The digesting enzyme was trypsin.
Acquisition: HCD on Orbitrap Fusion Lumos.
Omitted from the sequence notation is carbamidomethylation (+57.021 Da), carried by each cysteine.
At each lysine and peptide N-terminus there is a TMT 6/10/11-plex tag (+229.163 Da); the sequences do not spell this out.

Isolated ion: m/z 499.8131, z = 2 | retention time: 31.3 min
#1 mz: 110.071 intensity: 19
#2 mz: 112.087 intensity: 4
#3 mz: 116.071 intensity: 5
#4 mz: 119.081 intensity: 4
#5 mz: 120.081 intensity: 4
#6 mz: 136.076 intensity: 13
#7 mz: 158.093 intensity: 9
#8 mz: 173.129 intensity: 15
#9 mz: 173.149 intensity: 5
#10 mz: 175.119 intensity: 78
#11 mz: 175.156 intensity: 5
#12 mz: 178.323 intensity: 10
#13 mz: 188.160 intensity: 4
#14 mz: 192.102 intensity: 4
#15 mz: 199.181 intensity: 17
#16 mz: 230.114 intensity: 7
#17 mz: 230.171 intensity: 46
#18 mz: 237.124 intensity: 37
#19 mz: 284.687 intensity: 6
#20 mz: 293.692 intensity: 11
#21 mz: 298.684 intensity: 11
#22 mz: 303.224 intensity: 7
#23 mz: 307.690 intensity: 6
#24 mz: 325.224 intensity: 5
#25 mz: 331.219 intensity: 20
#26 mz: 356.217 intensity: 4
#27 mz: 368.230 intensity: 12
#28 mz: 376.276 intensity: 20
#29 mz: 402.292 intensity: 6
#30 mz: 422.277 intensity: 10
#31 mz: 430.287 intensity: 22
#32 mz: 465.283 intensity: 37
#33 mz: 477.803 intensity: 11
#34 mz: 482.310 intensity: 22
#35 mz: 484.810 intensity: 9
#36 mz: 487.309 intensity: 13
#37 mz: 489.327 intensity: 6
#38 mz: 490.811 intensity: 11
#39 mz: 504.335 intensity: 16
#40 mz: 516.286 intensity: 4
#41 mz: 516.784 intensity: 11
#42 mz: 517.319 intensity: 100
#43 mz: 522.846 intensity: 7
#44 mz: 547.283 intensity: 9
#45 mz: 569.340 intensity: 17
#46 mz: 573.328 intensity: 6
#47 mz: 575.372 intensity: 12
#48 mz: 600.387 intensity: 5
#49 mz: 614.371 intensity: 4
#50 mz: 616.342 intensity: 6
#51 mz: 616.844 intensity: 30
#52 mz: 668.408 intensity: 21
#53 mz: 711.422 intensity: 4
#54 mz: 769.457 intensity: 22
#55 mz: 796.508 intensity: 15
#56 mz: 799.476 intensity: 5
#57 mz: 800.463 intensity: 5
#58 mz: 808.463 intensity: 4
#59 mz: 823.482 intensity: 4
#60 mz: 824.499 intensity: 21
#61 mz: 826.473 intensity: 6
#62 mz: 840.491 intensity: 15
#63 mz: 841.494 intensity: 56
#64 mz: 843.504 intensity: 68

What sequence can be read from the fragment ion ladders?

Precursor m/z 499.8131 at 2+ works out to 997.612 Da neutral mass.

y series, read from the C-terminus, beginning at water plus a proton (19.018):
y1 175.119: +156.101 = R
y 482.310: +307.191 = a stretch that the mass alone does not identify
y 569.340: +87.030 = S
y 668.408: +99.068 = V
Going from the last y ion to the whole peptide (MH+): 330.21 = T with the terminal +229.16

b ions: N-terminus first, starting mass one proton (1.007):
b1 331.219: +330.212 = T with the terminal +229.16
b2 430.287: +99.068 = V
b3 517.319: +87.032 = S
b4 614.371: +97.052 = P
b5 711.422: +97.051 = P
Step from the last b ion to MH+ less water: 269.19 = possibly L/I + R (order not shown)

b 711.422 plus y 175.119 differs from the neutral mass plus two protons by 113.09 = L/I

With a calculated mass of 997.612 Da, TVSPPIR is the matched peptide. The masses do not tell L from I, so that choice is not read from the ladders.

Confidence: 0.98
Peak identities:
- immonium R-17, 112.09
- y1-17, 158.09
- y1, 175.12
- cleaved tag, 230.17
- a1, 303.22
- b1, 331.22
- y3-17, 368.23
- a2, 402.29
- b2, 430.29
- y4-17, 465.28
- y4, 482.31
- a3, 489.33
- precursor-18^2, 490.81
- b3, 517.32
- y5, 569.34
- b4, 614.37
- y6, 668.41
- b5, 711.42